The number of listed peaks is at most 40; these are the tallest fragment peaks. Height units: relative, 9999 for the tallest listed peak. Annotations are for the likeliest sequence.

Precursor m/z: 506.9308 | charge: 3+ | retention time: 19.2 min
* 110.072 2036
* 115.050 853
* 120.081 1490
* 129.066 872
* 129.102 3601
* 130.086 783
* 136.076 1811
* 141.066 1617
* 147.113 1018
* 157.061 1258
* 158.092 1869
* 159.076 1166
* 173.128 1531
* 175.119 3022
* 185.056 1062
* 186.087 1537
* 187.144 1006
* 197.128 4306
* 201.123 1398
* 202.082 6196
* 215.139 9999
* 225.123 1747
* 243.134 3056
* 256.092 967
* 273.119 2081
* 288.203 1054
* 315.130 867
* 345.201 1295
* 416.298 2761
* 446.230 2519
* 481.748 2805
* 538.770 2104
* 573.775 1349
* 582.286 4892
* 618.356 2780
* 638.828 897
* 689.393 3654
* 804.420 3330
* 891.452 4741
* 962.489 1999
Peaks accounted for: {"175.119": "y1+ +R", "288.203": "y2+ +L", "416.298": "y3+ +K", "618.356": "y5+ +SD", "689.393": "y6+ +A", "345.201": "y6++", "804.420": "y7+ +D", "891.452": "y8+ +S", "446.230": "y8++", "962.489": "y9+ +A", "481.748": "y9++", "538.770": "y10++ +N", "582.286": "y11++ +S", "638.828": "y12++ +I", "243.134": "b2+ +EL", "158.092": "y1-NH3+", "573.775": "y11-NH3++", "225.123": "b2-H2O+", "215.139": "a2+", "141.066": "internal AS-H2O", "159.076": "internal AS", "173.128": "internal IS-CO", "186.087": "internal NA", "201.123": "internal IS", "202.082": "internal SN", "273.119": "internal SNA"}
Proposed sequence: ELISNASDASDKLR
Est. probability: 99%
Alternatives: none found
Modified residues: none
Elemental formula: C62H107N19O25
Error: +1.3 ppm
Explained intensity: 77%
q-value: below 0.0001
Protein: Chaperone protein HtpG (htpG, B6EHJ9)
Organism: Aliivibrio salmonicida
Measured neutral mass: 1517.771 Da

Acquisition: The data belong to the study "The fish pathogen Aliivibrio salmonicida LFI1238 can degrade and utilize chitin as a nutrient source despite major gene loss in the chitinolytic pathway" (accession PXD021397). Sample from Aliivibrio salmonicida LFI1238. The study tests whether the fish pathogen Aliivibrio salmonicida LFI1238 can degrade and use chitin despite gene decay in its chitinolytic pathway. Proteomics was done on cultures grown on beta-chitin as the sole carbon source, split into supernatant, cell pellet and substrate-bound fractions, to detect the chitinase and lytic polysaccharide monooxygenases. The sample: strain: LFI1238; medium: minimal medium with 1% beta-chitin as sole carbon source; time: mid-exponential phase. The digesting enzyme was trypsin. Spectra were acquired by HCD fragmentation; the instrument was Q Exactive.